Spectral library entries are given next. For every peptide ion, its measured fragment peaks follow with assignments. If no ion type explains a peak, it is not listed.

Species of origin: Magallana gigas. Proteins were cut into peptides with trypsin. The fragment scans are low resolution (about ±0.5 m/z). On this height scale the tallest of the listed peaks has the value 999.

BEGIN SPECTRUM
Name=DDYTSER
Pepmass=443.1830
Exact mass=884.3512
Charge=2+
mz  Intensity  assignment
136.08  32  imm Y
203.05  45  a2+
231.09  185  b2+
304.31  21  y2+
391.27  209  y3+
392.26  22  y3+ iso1
394.18  157  b3+
434.24  999  p-H2O++
477.21  59  b4-H2O+
492.25  366  y4+
493.22  70  y4+ iso1
495.14  121  b4+
496.13  25  b4+ iso1
655.31  411  y5+
656.32  121  y5+ iso1
END SPECTRUM
Chance of being right: 0.99

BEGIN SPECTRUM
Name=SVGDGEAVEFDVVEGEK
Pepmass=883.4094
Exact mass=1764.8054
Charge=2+
mz  Intensity  assignment
462.27  157  y4+
527.17  119  b6-H2O+
545.18  91  b6+
561.27  149  y5+
598.20  136  b7-H2O+
660.38  155  y6+
697.30  226  b8-H2O+
715.30  175  b8+
775.36  247  y7+
790.54  539  y15++
826.36  103  b9-H2O+
844.33  201  b9+
874.33  248  p-H2O++
922.43  440  y8+
923.43  222  y8+ iso1
991.34  132  b10+
1051.44  999  y9+
1052.41  605  y9+ iso1
1106.57  98  b11+
1150.50  484  y10+
1151.49  295  y10+ iso1
1221.54  423  y11+
1222.60  239  y11+ iso1
1407.70  128  y13+
END SPECTRUM
Chance of being right: 0.99

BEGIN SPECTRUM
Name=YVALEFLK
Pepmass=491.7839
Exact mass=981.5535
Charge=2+
mz  Intensity  assignment
235.18  358  a2+
263.20  268  b2+
334.11  45  b3+
407.31  24  y3+
447.29  15  b4+
482.44  336  p-H2O++
536.29  46  y4+
649.41  57  y5+
720.47  999  y6+
721.44  295  y6+ iso1
END SPECTRUM
Chance of being right: 0.99

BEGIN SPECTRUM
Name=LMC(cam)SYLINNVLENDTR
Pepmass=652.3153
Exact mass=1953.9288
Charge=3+
mz  Intensity  assignment
505.56  521  y4+
537.67  217  y9++
555.38  226  b9++
605.01  999  b10++
617.30  152  y5-NH3+
634.31  574  y5+
635.34  278  y5+ iso1
747.41  913  y6+
748.41  289  y6+ iso1
768.41  180  b6+
776.36  263  y13++
840.61  170  b14++
846.61  191  y7+
856.24  175  y14++
881.44  213  b7+
END SPECTRUM
Chance of being right: 0.99

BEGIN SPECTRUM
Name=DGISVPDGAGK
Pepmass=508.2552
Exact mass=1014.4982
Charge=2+
mz  Intensity  assignment
258.21  119  a3+ or y3-NH3+
286.21  318  b3+
373.29  98  b4+
422.47  84  y9++
444.37  66  a5+
451.03  105  y10++
454.28  422  b5-H2O+
455.23  87  b5-H2O+ iso1
472.32  187  b5+
499.56  780  p-H2O++
544.30  852  y6+
545.29  274  y6+ iso1
643.36  138  y7+
730.42  999  y8+
731.42  367  y8+ iso1
END SPECTRUM
Chance of being right: 0.99